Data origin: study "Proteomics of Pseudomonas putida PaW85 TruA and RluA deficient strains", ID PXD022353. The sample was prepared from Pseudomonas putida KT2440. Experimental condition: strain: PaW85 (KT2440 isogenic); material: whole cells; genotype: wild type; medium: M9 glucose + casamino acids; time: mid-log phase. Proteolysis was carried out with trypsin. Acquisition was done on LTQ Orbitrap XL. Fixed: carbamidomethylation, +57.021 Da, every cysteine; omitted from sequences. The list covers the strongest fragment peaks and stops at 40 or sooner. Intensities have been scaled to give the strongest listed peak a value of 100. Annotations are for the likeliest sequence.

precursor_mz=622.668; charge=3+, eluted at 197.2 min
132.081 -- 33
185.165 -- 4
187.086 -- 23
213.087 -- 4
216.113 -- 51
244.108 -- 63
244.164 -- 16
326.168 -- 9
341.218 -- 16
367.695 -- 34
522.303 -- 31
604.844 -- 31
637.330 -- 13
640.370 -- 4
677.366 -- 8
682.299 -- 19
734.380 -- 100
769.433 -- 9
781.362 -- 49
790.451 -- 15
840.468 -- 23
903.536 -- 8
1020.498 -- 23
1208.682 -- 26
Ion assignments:
m/z 244.164: y2 +PK
m/z 769.433: y7
m/z 840.468: y8 +A
m/z 1208.682: y12
m/z 604.844: y12(2+)
m/z 640.370: y13(2+) +A
m/z 244.108: b2 +GW
m/z 216.113: a2
Candidates, best first:
#1 GWETIAPSAIAFGAHLPK	90%
Theoretical neutral mass: 1864.9836 Da; Intensity explained: 36%; Cleavages seen: 6 of 17; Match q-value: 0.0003; Protein match: XenA (xenA, Q88NF7); Protein positions: 126-143; Species: Pseudomonas putida; Stretches of unproven order: G1-W2, E3-I5, P7-I10, F12-L16, P17-K18